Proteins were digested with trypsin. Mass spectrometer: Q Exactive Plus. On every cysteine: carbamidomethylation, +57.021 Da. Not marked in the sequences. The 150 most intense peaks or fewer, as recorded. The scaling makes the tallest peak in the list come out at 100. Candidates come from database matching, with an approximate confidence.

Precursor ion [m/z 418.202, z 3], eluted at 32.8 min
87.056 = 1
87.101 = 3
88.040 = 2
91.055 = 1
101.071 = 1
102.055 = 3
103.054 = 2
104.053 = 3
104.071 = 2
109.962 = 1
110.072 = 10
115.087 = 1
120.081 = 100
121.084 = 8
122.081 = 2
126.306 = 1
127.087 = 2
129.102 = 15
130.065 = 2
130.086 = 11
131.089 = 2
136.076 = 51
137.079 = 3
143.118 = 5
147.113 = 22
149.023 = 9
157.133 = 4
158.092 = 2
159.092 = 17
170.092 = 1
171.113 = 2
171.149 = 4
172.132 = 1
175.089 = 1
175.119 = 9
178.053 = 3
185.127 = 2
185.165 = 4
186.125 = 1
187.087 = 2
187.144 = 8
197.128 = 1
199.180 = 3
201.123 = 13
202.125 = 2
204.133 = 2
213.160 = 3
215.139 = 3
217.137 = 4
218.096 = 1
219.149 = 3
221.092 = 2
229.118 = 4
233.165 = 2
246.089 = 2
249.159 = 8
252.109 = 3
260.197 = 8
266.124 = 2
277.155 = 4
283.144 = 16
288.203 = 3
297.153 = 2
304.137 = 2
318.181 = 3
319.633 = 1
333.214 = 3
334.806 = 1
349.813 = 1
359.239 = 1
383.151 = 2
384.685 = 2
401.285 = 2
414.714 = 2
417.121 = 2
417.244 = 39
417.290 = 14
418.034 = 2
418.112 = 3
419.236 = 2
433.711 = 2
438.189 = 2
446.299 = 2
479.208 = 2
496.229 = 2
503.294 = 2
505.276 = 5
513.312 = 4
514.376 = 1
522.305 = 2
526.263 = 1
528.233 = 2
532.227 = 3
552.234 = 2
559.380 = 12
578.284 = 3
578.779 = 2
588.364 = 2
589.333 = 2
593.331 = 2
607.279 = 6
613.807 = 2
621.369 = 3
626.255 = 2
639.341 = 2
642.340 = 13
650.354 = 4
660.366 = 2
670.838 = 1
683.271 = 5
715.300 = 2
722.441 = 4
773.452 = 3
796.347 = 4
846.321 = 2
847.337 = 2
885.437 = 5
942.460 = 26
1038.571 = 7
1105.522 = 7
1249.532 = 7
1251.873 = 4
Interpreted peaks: y1 +K 147.113, y2 +L 260.197, y4 +NM 505.276, y5 +H 642.340, y6²⁺ +W 414.714, y7 +G 885.437, y8 +G 942.460, y9 +Y 1105.522, y1-H2O 129.102, y1-NH3 130.086, a2 283.144, int NM-CO 218.096, int YG 221.092, int NM 246.089, int HN 252.109, int HNM 383.151, int WHN 438.189, int HNML 496.229, immonium N 87.056, immonium M 104.053, immonium H 110.072, immonium F 120.081, immonium Y 136.076, immonium W 159.092, immonium F M+1 121.084, y1-NH3 M+1 131.089, immonium Y M+1 137.079
Sequences that fit:
1) FYGGWHNMLK (confidence 99%)
Modifications: none | Elemental formula: C60H81N15O13S | Monoisotopic mass: 1251.5859 Da | Bond coverage: 8 of 9 | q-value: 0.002 | Neutral mass: 1251.584 Da | Order not shown by the fragments: N7-M8